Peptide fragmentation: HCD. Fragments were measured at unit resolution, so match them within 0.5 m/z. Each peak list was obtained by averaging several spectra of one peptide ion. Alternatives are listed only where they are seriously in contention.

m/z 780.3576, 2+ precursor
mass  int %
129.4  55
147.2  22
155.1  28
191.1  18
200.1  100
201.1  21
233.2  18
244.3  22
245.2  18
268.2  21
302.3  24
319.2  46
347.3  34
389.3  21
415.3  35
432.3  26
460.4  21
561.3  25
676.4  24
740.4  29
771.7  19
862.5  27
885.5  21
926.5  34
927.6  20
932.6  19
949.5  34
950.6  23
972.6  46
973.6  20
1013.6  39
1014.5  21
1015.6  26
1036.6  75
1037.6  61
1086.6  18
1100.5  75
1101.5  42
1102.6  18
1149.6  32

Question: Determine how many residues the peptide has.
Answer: 15 amino acid residues.

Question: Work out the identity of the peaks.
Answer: 200.1 -> b3; 1100.5 -> y10; 1101.5 -> y10 13C; 1013.6 -> y9; 347.3 -> b4; 926.5 -> y8; 740.4 -> y6; 432.3 -> a5; 244.3 -> y2; 147.2 -> y1; 1014.5 -> y9 13C; 460.4 -> b5; 927.6 -> y8 13C; 771.7 -> precursor-H2O²⁺

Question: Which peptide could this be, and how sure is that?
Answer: {"GAAFLSSSVDM(+15.99)M(+15.99)SPK": "confident, 99%"}

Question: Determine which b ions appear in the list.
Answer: b3, b4 and b5.

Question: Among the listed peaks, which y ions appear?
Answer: y1, y2, y6, y8, y9 and y10.

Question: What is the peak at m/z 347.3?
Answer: The m/z 347.3 peak is b4, meaning the first 4 residues (GAAF), charge 1+.